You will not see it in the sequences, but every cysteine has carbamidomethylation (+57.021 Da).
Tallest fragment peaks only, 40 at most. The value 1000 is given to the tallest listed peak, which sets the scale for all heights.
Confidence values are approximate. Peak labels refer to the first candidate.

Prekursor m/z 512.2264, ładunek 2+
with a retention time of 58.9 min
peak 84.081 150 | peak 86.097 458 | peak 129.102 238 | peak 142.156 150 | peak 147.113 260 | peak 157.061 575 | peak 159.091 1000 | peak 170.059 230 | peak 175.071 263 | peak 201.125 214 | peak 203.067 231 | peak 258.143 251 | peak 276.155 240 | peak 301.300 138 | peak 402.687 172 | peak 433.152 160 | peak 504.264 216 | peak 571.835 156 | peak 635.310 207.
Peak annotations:
imm(K-17): 84.08
imm(L/I): 86.10
y1-18: 129.10
y1: 147.11
imm(W): 159.09
a2: 175.07
b2: 203.07
y2-18: 258.14
y2: 276.16
y6-17(2+): 402.69
internal DWM: 433.15
y4: 504.26
y5: 635.31
Suggested sequence: SDWMDIEK - almost certain
Calculated monoisotopic mass: 1022.4379 Da
Explained intensity: 72%
Backbone bonds with an ion: 5 of 7
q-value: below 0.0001
Organism: Streptococcus pneumoniae
Neutral mass: 1022.438 Da

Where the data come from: The study covers Streptococcus pneumoniae TIGR4 and Streptococcus pneumoniae D39. Cell lysates of Streptococcus pneumoniae strains TIGR4, a TIGR4 prp deletion mutant and D39 were fractionated by size-exclusion chromatography to identify an unknown protease. Protein bands from SDS-PAGE of the collected fractions were excised and identified by LC-MS/MS. Sample conditions: strain: D39; genotype: wild type; material: cell lysate; extract: size-exclusion fractions 4-5, >10 kDa, SDS-PAGE band. Proteins were proteolysed with trypsin. The instrument in this experiment was Q Exactive HF.